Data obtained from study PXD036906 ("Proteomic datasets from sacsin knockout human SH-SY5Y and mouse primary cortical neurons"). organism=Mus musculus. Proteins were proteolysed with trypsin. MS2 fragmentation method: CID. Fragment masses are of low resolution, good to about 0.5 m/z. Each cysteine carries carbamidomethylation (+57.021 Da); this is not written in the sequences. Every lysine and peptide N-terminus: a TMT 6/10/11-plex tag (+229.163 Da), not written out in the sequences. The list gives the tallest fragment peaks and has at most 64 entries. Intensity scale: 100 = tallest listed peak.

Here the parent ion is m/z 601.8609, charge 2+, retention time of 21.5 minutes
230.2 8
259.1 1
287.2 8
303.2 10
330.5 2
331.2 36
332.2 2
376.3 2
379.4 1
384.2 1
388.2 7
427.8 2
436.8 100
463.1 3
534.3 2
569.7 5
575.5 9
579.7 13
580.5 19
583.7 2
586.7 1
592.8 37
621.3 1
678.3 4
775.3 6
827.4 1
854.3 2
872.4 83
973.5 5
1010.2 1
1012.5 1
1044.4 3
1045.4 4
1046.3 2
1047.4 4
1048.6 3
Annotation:
* 376.3 = y1
* 463.1 = y2
* 534.3 = y3
* 678.3 = y5
* 775.3 = y6
* 388.2 = y6(2+)
* 872.4 = y7
* 436.8 = y7(2+)
* 331.2 = b1
* 827.4 = b7
* 854.3 = y7-H2O
* 303.2 = a1
* 592.8 = p-H2O(2+)
Likeliest peptide: TPPGSASK
Conf.: 0.99
Modified residues: only the fixed ones
Error: +0.0 ppm
Matched intensity: 75%
Bonds covered: 6 of 7
Protein: Microtubule-associated protein (Mapt, B1AQW2)
Protein's organism: Mus musculus
Order not shown by the fragments: G4-S5